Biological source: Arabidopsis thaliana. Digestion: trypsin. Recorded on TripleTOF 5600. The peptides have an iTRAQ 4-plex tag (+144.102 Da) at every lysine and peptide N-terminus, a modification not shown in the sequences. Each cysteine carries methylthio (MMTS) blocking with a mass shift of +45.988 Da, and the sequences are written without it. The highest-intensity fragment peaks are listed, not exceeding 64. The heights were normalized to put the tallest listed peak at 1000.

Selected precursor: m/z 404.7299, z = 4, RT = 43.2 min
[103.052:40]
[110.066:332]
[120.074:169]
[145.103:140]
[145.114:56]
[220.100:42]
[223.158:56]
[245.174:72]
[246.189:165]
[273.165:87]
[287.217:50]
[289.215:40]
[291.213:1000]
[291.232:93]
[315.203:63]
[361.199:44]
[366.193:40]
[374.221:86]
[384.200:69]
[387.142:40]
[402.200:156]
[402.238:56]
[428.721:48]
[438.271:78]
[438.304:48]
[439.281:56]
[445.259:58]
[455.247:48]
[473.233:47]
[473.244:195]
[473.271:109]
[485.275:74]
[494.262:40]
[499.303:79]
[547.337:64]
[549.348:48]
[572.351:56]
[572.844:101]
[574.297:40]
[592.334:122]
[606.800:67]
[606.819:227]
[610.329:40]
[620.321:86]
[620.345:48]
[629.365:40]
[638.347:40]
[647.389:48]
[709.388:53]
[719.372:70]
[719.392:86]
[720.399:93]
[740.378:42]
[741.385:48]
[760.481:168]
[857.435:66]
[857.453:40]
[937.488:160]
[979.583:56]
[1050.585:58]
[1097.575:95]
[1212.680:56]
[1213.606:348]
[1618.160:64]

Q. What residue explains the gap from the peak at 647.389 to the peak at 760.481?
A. The difference is 113.092, which corresponds to leucine or isoleucine (L/I), residue mass 113.084.

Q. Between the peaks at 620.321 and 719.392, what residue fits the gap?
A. A residue mass of 99.068, that of valine (V), matches the observed gap of 99.071.

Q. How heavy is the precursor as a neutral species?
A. From (m/z − 1.00728) × 4 we get 1614.890 Da.

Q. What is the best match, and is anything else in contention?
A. QEAFVHLQDLK (99%)

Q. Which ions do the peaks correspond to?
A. 291.213 y1, 647.389 y4, 760.481 y5, 273.165 b1, 473.244 b3, 620.321 b4, 719.392 b5, 428.721 b6++, 485.275 b7++, 1097.575 b8, 606.819 b9++, 629.365 y4-H2O, 979.583 y7-NH3, 384.200 b2-H2O, 455.247 b3-H2O, 245.174 a1, 374.221 a2, 445.259 a3

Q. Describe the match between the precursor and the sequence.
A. Compared with the calculated m/z (404.7316), the error amounts to -4.2 ppm.

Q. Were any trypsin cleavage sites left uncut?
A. No site was missed.

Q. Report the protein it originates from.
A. F9H16.4 protein (F9H16.4, Q9SYP0), residues 1021 to 1031 (not unique: other genes encoding it, 5).

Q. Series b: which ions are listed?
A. b1, b3, b4, b5, b6, b7, b8 and b9.